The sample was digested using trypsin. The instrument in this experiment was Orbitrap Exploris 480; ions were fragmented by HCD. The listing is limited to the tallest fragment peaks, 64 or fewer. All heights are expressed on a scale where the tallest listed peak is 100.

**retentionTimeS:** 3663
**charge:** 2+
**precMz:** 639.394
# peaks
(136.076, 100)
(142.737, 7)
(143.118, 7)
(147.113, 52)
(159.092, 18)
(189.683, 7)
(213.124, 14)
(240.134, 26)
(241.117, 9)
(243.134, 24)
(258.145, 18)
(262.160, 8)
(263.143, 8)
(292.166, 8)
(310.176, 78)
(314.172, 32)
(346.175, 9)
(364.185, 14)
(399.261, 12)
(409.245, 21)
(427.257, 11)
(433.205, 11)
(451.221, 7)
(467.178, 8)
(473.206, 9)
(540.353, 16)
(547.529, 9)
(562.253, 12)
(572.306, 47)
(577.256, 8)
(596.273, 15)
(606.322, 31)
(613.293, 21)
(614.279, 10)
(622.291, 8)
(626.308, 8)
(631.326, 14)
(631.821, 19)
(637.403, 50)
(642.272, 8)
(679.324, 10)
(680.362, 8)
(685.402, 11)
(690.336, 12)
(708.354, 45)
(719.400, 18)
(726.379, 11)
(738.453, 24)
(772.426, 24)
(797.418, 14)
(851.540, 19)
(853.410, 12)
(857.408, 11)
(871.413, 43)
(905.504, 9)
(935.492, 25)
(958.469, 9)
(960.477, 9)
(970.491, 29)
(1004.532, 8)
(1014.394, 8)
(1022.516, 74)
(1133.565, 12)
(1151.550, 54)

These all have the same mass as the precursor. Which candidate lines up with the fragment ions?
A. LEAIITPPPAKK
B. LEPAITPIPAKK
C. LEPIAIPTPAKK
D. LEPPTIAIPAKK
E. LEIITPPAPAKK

A; LEAIITPPPAKK. Matched b and y ions per candidate: 8 for A, 2 for B, 3 for C, 2 for D and 2 for E.

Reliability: confident
Ion assignments:
147.113: y1
243.134: b2
314.172: b3
399.261: a4
409.245: b4-H2O
427.257: b4
540.353: y5
637.403: y6
738.453: b7
851.540: y8
Another precursor seems to contribute: KESYSIYVYK (2+, m/z 640.33): b2 258.145, y2 310.176, y4 572.306, b6 708.354, y6 772.426, y7 935.492, b8 970.491, y8 1022.516